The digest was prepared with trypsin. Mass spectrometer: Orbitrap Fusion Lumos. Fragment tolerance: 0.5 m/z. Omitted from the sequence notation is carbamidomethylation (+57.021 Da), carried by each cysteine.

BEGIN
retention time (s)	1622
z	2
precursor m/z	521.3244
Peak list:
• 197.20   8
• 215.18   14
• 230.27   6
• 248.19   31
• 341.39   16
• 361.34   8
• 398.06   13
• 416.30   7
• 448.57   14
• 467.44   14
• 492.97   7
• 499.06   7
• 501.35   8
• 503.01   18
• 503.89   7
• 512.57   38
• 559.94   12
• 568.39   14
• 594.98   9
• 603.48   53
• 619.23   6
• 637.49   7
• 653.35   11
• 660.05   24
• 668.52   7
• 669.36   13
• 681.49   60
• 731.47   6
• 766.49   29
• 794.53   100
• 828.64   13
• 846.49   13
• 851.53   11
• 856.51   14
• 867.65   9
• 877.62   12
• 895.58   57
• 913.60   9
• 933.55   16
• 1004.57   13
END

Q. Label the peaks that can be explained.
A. 248.19 (y2), 361.34 (y3), 828.64 (y8), 492.97 (y9(2+)), 467.44 (b5), 568.39 (b6), 681.49 (b7), 341.39 (b7(2+)), 794.53 (b8), 895.58 (b9), 448.57 (b9(2+)), 230.27 (y2-H2O), 197.20 (b2-NH3), 877.62 (b9-H2O), 512.57 (parent-H2O(2+))

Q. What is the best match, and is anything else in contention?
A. GRGPVTLLTK [0.99]

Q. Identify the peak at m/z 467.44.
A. m/z 467.44 corresponds to b5, i.e. the first 5 residues (GRGPV), charge 1+.

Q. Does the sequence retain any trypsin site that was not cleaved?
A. Total missed: 1 (after R2).

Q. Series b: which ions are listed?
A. b5, b6, b7, b8 and b9.